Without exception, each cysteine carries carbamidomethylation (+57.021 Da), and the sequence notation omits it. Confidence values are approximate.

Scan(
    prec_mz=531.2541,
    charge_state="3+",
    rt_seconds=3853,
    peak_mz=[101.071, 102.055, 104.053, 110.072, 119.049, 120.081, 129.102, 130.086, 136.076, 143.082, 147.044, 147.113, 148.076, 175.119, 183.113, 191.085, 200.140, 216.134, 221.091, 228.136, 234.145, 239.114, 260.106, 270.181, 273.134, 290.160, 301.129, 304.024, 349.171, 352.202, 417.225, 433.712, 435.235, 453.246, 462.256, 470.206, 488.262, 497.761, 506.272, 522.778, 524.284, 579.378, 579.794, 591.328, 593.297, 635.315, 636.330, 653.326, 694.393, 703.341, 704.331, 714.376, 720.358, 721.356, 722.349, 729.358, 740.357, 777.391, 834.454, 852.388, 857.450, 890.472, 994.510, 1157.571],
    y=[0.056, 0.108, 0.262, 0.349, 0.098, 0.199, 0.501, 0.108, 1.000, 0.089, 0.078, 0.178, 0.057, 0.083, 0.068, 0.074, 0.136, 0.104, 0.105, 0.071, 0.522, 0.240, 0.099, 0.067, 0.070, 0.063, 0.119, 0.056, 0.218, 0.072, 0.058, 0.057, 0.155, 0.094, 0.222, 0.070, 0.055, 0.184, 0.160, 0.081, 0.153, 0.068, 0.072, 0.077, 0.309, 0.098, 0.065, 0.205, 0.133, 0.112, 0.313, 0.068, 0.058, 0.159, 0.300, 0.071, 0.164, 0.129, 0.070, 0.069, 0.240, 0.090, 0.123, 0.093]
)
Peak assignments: 147.113: y1+, 234.145: y2+, 349.171: y3+, 462.256: y4+, 593.297: y5+, 721.356: y6+, 852.388: y7+, 239.114: b2+, 352.202: b3+, 453.246: b4+, 524.284: b5+, 653.326: b6+, 740.357: b7+, 129.102: y1-H2O+, 130.086: y1-NH3+, 216.134: y2-H2O+, 703.341: y6-H2O+, 704.331: y6-NH3+, 435.235: b4-H2O+, 506.272: b5-H2O+, 635.315: b6-H2O+, 722.349: b7-H2O+, 260.106: int MQ, 101.071: Imm-Q, 102.055: Imm-E, 104.053: Imm-M, 110.072: Imm-H
Matches:
1. HTITAESMQMLDSK, near certain, 99%
Calculated monoisotopic mass: 1590.7382 Da
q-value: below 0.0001
Protein match: Single-stranded DNA-binding protein (ssb, A0AAI8ML66)
Location: 95-108
Organism: Helicobacter cinaedi
Order not fixed by the main ion series: H1-T2

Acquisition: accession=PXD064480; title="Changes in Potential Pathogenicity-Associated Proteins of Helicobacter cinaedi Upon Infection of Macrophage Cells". The sample comes from Helicobacter cinaedi CCUG 18818 = ATCC BAA-847. Conditions of this sample: strain: ATCC BAA-847. enzyme=trypsin. Which instrument? Q Exactive HF.